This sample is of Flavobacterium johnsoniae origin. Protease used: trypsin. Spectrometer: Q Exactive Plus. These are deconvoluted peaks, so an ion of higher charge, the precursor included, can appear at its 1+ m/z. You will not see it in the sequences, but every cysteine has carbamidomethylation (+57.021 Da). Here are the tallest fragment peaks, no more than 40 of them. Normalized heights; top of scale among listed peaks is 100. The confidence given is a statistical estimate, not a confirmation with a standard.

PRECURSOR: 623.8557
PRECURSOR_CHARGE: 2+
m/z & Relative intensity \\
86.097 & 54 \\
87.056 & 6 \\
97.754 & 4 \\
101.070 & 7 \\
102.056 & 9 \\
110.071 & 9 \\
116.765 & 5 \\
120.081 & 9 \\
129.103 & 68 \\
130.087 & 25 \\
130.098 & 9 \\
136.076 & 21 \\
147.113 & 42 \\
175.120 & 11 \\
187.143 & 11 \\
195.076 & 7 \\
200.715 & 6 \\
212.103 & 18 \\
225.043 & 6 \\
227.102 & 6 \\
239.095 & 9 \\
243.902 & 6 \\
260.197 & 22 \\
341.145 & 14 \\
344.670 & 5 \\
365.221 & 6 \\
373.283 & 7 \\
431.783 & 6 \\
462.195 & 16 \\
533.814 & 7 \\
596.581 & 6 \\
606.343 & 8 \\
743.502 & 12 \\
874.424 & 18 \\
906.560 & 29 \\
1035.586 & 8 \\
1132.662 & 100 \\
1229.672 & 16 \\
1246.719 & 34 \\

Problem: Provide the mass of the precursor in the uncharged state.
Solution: 1245.697 Da, calculated as (m/z − 1.00728) × 2.

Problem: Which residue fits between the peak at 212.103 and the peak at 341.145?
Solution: Gap: 129.042 | Match: glutamate (E) | Residue mass: 129.043

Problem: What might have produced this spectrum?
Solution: NPEYKEIILK
Confidence: 99%

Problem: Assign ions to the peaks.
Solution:
1132.66 → y9
129.10 → y1-H2O
86.10 → immonium L/I
147.11 → y1
906.56 → y7
130.09 → y1-NH3
260.20 → y2
136.08 → immonium Y
874.42 → b7
212.10 → b2
341.15 → b3
743.50 → y6
102.06 → immonium E
195.08 → b2-NH3
373.28 → y3
227.10 → internal PE
87.06 → a1

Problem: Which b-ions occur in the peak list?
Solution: b2, b3 and b7.